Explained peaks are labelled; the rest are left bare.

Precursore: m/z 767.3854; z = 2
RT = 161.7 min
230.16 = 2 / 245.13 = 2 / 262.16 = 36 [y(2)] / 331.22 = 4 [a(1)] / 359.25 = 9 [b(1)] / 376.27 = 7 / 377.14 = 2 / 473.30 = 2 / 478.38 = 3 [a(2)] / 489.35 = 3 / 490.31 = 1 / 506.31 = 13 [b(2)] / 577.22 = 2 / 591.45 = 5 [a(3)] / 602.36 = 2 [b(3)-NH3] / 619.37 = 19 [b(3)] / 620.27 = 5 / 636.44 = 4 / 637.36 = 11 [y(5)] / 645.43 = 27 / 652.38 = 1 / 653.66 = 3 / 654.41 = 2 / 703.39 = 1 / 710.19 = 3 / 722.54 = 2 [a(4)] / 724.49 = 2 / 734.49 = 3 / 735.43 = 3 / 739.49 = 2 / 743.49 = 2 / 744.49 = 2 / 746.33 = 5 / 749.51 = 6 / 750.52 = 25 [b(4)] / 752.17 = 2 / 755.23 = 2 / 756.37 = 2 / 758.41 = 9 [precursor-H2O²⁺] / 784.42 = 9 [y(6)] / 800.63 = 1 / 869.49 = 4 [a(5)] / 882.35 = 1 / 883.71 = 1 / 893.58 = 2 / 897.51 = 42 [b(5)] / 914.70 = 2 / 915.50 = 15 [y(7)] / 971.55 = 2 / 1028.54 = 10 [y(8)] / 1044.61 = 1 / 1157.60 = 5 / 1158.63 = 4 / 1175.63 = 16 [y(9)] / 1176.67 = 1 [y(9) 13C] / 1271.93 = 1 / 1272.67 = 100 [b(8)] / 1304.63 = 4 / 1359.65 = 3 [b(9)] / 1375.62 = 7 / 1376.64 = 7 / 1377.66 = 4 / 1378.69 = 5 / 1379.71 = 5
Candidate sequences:
- (tmt)-EFIMFPYDSR (prob. 99%)
Modified residues: a TMT 6/10/11-plex tag on the N-terminus | Formula: C69[13C]4H105N14[15N]O19S | Calculated monoisotopic mass: 1532.7536 Da | Intensity explained: 69% | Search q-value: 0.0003 | Protein: Protein TASOR (TASOR, Q9UK61) | Measured neutral mass: 1532.756 Da | Order not shown by the fragments: P6-D8

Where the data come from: The material is from Homo sapiens. Sample conditions: run type: fraction series; strain: Jurkat; material: cells; health: T-cell acute lymphoblastic leukemia cell line; time: 4 hours; tmt channels: vehicle (DMSO) x3, ALV1 1 µM, ALV2 1 µM; fraction: 7. The protease here was trypsin. The instrument was Orbitrap Fusion Lumos, and the fragmentation method was CID. Fragment m/z values are accurate only to about 0.5.